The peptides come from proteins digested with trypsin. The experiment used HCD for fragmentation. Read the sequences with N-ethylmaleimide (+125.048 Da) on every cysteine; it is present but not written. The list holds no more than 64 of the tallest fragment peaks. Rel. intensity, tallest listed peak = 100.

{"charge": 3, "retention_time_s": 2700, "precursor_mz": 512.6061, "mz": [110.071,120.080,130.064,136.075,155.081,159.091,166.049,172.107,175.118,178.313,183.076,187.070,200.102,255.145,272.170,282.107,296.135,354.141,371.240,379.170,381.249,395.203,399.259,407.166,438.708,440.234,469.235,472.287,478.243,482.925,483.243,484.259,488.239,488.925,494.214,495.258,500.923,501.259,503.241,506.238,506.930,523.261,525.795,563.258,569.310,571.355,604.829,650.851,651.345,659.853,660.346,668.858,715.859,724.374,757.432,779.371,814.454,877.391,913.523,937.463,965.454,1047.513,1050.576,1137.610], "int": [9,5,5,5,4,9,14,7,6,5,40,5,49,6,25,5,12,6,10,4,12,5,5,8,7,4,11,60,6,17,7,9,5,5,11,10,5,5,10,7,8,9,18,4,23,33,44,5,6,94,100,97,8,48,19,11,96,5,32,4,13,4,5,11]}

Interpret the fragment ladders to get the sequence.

With a charge of 3+, the precursor at m/z 512.6061 amounts to 1534.796 Da as a neutral molecule.

With water plus a proton (19.018) as the starting point, the y ladder from the C-terminus reads:
y1 175.118: +156.100 = R
y2 272.170: +97.052 = P
y3 371.240: +99.070 = V
y4 472.287: +101.047 = T
y5 571.355: +99.068 = V
y6 757.432: +186.077 = W
y7 814.454: +57.022 = G
y8 913.523: +99.069 = V
y9 1050.576: +137.053 = H
y10 1137.610: +87.034 = S
From the last y ion to the whole peptide (MH+): 398.19 = unidentified residues

From a start of one proton (1.007), the b ions read from the N-terminal end:
b2 200.102: +199.095 = perhaps A + Q (order unknown)
b? 779.371: +579.269 = unidentified residues
b? 965.454: +186.083 = W

Given the precursor mass, the b ion at 200.102 and the y ion at 1137.610 break bonds that are 199.10 apart: perhaps A + Q (order unknown)

The steps fix [199.095][199.10]SHVGWVTVPR, where a mass stands for residues that they leave open.

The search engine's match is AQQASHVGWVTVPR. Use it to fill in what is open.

The gap of 199.095 is AQ, calculated 199.096.
The gap of 199.10 is QA, calculated 199.096.
The peptide's calculated mass is 1534.800 Da.

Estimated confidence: firm
What each peak is: 110.07 imm. H | 159.09 imm. W | 172.11 a2 | 175.12 y1 | 183.08 b2-NH3 | 200.10 b2 | 255.15 y2-NH3 | 272.17 y2 | 296.14 internal ASH | 371.24 y3 | 395.20 internal ASHV | 472.29 y4 | 488.93 y13^3 | 506.93 prec-NH3^3 | 525.80 y9^2 | 569.31 y10^2 | 571.36 y5 | 604.83 y11^2 | 659.85 y12-H2O^2 | 660.35 y12-NH3^2 | 668.86 y12^2 | 724.37 y13-NH3^2 | 757.43 y6 | 779.37 b8 | 814.45 y7 | 913.52 y8 | 937.46 a9 | 965.45 b9 | 1050.58 y9 | 1137.61 y10